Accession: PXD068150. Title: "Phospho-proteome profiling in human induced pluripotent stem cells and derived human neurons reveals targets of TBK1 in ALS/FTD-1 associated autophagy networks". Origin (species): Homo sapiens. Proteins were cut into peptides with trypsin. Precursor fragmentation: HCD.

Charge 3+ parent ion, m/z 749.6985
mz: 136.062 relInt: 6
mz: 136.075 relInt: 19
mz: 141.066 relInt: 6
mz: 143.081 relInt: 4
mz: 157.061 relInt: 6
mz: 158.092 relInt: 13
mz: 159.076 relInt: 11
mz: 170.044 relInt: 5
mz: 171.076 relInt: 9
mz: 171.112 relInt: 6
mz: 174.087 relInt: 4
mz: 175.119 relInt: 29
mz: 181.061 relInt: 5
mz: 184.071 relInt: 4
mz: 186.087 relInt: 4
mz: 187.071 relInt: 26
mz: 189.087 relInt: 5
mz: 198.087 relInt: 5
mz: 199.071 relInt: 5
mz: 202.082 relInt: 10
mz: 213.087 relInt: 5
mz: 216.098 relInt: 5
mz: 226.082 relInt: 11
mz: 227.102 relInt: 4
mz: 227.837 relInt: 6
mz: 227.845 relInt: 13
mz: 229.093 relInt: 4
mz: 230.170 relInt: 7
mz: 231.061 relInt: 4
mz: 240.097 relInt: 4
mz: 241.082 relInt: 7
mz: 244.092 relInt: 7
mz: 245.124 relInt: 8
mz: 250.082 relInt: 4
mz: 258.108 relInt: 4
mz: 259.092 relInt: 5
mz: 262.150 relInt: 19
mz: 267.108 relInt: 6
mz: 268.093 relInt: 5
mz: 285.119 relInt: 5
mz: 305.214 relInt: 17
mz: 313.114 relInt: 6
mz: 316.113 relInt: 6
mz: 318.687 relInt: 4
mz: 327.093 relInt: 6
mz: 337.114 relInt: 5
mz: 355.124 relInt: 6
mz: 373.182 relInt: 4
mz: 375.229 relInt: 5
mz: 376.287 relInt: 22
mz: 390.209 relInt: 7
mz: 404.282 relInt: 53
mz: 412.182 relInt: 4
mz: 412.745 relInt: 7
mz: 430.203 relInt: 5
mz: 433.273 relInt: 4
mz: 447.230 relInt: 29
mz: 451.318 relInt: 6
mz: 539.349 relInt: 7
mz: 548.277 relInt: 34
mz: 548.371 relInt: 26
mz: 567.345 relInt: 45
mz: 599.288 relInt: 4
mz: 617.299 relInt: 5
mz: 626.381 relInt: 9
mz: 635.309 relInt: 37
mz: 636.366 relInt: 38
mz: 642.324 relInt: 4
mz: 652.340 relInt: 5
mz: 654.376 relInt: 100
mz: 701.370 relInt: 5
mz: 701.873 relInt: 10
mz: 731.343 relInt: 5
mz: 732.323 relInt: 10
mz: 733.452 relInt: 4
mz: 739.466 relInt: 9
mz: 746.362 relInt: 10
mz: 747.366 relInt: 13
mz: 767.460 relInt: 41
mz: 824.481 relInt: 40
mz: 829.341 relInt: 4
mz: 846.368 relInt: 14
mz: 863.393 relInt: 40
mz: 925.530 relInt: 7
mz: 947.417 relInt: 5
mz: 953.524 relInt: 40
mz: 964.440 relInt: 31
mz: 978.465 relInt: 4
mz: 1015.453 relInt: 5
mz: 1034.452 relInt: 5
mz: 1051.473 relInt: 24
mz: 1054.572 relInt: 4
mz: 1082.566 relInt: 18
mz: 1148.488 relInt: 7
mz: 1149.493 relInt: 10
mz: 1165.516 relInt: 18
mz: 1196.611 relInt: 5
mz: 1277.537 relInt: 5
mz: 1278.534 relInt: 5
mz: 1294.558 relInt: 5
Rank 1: (+304.21)-VYSLGEENSTNNSTGQSR
Probability correct: 99%
Alternative assignments: none
Elemental formula: C85[13C]7H148N26[15N]2O37
Calculated monoisotopic mass: 2246.0736 Da
Matched intensity: 80%
Cleavages seen: 16 of 17
From protein: Vang-like protein 2 (VANGL2, Q9ULK5)
Location: 307-324
Organism: Homo sapiens
What each peak is: y1 at 175.119, y2 at 262.150, y3 at 390.209, y4 at 447.230, y5 at 548.277, y6 at 635.309, y8 at 863.393, y9 at 964.440, y10 at 1051.473, y11 at 1165.516, y12 at 1294.558, b1 at 404.282, b2 at 567.345, b3 at 654.376, b4 at 767.460, b5 at 824.481, b6 at 953.524, b7 at 1082.566, b8 at 1196.611, y1-NH3 at 158.092, y2-NH3 at 245.124, y3-NH3 at 373.182, y4-NH3 at 430.203, y6-H2O at 617.299, y7-H2O at 731.343, y7-NH3 at 732.323, y8-NH3 at 846.368, y9-NH3 at 947.417, y10-NH3 at 1034.452, y11-NH3 at 1148.488, y12-NH3 at 1277.537, b3-H2O at 636.366, a1 at 376.287, a2 at 539.349, a3 at 626.381, a4 at 739.466, a6 at 925.530, a7 at 1054.572, internal-TG-H2O at 141.066, internal-TG at 159.076, internal-ST-H2O at 171.076, internal-LG at 171.112, internal-NS-CO at 174.087, internal-NS-H2O at 184.071, internal-GQ at 186.087, internal-GE at 187.071, internal-ST at 189.087, internal-TN-H2O at 198.087, internal-NS at 202.082, internal-TN at 216.098, internal-EN-H2O at 226.082, internal-NN at 229.093, internal-EE-H2O at 241.082, internal-EN at 244.092, internal-EE at 259.092, internal-GEE at 316.113, immonium Y at 136.075, cleaved tag at 305.214, y11-NH3 iso1 at 1149.493, y12-NH3 iso1 at 1278.534